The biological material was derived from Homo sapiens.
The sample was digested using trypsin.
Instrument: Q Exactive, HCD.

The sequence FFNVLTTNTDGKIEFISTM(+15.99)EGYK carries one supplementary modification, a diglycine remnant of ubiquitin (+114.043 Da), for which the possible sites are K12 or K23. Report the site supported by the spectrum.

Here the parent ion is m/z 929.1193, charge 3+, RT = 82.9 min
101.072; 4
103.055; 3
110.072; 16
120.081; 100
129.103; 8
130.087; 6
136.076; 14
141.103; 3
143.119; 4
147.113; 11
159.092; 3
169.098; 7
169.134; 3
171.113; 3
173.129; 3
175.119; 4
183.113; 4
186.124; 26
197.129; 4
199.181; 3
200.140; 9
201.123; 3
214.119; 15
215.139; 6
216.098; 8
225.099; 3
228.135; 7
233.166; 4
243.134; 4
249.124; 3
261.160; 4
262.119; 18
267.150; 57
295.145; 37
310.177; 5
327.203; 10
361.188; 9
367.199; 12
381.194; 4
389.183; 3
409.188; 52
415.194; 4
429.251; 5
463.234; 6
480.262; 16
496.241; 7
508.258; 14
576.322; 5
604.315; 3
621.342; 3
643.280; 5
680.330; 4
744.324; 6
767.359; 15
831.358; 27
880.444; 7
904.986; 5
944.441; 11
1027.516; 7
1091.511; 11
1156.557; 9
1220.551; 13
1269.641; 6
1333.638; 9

The modification lies on K12, hence FFNVLTTNTDGK(+114.04)IEFISTM(+15.99)EGYK. Looking at y3 at 367.199, y7 at 831.358 and y10 at 1220.551, the match is with K12, not with K23.

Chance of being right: 0.99
Fragment matches: 120.081 = immonium F, 267.150 = a2, 409.188 = b3, 295.145 = b2, 831.358 = y7, 186.124 = int. NV-28, 262.119 = int. FN, 480.262 = a4, 767.359 = y7-64, 214.119 = int. NV, 136.076 = immonium Y, 508.258 = b4, 1220.551 = y10, 367.199 = y3, 1091.511 = y9, 147.113 = y1, 944.441 = y8, 327.203 = int. NVL, 1333.638 = y11, 361.188 = int. FNV, 1156.557 = y10-64, 129.103 = y1-18, 216.098 = int. TN, 496.241 = y4, 1027.516 = y9-64, 880.444 = y8-64, 744.324 = y6, 130.087 = y1-17, 215.139 = int. LT, 1269.641 = y11-64, 643.280 = y5, 310.177 = y2, 197.129 = int. LT-18, 243.134 = int. IE, 233.166 = int. FI-28, 183.113 = int. IS-18, 261.160 = int. FI, 381.194 = a3, 680.330 = y6-64, 415.194 = int. DGK(+114.04), 621.342 = b5, 201.123 = int. IS, 604.315 = b5-17, 173.129 = int. IS-28